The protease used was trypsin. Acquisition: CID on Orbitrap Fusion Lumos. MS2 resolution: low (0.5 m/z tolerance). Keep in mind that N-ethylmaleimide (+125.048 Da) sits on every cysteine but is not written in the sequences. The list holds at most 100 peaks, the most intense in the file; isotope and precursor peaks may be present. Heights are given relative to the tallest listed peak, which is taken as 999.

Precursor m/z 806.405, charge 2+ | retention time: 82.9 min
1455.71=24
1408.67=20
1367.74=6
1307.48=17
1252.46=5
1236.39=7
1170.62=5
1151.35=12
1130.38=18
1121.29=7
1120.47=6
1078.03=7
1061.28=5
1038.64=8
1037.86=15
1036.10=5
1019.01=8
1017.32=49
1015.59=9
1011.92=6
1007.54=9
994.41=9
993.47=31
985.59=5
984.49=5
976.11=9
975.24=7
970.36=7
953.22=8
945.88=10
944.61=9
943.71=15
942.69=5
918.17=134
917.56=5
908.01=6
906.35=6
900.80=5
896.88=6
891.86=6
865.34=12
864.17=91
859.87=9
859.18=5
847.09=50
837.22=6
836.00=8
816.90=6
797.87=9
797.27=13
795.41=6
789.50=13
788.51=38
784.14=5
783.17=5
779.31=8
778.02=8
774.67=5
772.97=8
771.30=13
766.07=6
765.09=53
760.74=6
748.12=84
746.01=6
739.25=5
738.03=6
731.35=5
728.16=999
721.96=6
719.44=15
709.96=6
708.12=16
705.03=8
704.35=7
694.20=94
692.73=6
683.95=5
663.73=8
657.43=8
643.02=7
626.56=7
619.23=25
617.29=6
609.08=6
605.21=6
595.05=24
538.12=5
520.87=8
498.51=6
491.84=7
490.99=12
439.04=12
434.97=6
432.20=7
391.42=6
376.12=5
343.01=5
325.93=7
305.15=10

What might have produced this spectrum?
{"GVPCLVAVEQDATGK": "99%"}

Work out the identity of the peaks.
728.16 y13++, 918.17 y9, 694.20 b6, 864.17 b8, 748.12 y7, 765.09 b7, 847.09 y8, 1017.32 y10, 993.47 b9, 619.23 y6, 1455.71 y13, 595.05 b5, 865.34 b8 13C, 994.41 b9 13C, 766.07 b7 13C